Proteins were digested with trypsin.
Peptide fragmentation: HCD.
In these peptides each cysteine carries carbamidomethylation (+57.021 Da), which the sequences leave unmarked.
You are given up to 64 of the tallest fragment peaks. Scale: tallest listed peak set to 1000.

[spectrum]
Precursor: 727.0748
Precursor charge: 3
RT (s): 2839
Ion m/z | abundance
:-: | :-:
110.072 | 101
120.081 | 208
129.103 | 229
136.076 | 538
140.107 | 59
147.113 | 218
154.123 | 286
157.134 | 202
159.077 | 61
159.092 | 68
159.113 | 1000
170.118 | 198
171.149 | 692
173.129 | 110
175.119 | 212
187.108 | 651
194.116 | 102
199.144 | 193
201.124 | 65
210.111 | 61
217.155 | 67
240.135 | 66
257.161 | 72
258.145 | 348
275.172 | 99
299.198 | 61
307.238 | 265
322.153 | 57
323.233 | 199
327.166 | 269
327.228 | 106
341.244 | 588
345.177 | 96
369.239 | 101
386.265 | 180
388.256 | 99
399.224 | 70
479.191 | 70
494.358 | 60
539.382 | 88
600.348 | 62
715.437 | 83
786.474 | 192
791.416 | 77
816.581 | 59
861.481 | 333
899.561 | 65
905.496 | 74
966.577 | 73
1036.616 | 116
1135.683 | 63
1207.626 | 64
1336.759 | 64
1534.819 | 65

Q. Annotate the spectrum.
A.
- 159.113: a2
- 187.108: b2
- 258.145: b3
- 861.481: y16 2+
- 327.166: b4-H2O
- 129.103: y1-H2O
- 147.113: y1
- 786.474: y7
- 1036.616: y9
- 173.129: int(SI-CO)
- 110.072: imm(H)
- 388.256: y3
- 275.172: y2
- 345.177: b4
- 715.437: y6
- 257.161: y2-H2O
- 399.224: int(AVEV)
- 240.135: b3-H2O
- 899.561: y8
- 201.124: int(SI)
- 1336.759: y12
- 1135.683: y10
- 159.077: int(AS)

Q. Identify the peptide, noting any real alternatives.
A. SVASIGNTLNSVHLAVEVIQK, 99%

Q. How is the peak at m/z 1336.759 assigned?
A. m/z 1336.759 = y12; the last 12 residues (NSVHLAVEVIQK), charge 1+.

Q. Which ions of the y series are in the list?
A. y1, y2, y3, y6, y7, y8, y9, y10, y12 and y16.

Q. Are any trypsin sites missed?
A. Missed cleavages: none.